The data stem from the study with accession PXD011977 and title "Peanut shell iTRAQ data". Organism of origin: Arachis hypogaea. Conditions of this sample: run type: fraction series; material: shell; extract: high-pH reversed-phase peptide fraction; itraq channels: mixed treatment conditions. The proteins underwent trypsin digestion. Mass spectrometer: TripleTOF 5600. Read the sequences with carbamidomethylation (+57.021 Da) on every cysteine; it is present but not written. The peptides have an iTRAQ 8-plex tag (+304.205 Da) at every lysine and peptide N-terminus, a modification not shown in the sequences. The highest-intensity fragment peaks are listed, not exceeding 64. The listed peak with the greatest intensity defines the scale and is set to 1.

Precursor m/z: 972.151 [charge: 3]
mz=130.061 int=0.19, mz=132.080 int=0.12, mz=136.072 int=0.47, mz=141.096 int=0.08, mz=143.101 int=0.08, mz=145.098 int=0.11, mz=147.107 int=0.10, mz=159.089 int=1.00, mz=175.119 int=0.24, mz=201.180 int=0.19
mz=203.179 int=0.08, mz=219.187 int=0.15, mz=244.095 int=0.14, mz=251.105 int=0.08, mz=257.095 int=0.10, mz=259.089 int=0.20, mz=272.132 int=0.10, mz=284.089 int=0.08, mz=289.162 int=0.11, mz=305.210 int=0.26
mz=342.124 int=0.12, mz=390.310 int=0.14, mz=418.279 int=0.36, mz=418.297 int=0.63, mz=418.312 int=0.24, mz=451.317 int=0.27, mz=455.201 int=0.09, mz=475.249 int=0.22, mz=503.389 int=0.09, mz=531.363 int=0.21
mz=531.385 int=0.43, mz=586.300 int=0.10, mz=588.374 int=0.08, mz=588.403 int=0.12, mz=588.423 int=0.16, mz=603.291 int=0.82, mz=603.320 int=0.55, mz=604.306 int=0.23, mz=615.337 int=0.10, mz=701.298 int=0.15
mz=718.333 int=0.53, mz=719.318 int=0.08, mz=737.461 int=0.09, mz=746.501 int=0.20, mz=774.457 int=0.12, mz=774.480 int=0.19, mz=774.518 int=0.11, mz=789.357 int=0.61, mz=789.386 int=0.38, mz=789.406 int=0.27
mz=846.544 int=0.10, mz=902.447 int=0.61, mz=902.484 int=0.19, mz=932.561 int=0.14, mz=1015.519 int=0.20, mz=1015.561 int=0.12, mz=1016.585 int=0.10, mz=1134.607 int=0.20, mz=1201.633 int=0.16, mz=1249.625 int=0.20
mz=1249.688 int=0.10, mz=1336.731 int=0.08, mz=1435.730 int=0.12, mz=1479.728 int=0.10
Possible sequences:
1) LIGWGTSDDGEDYWLLAN[Deamidated]QWNR [0.95]
Modified residues: deamidation on N18
Calculated mass: 2913.3876 Da
Share of listed intensity explained: 52%
Assignments: 159.089 = W immonium; 175.119 = y1; 244.095 = internal N[Deamidated]Q; 272.132 = y2-NH3; 289.162 = y2; 305.210 = tag ion; 418.297 = b1; 475.249 = y3; 503.389 = a2; 531.385 = b2; 588.403 = b3; 603.291 = y4; 701.298 = y5-NH3; 718.333 = y5; 774.480 = b4; 789.357 = y6; 902.447 = y7; 932.561 = b6; 1015.519 = y8; 1134.607 = b8; 1201.633 = y9; 1249.625 = b9; 1479.728 = y11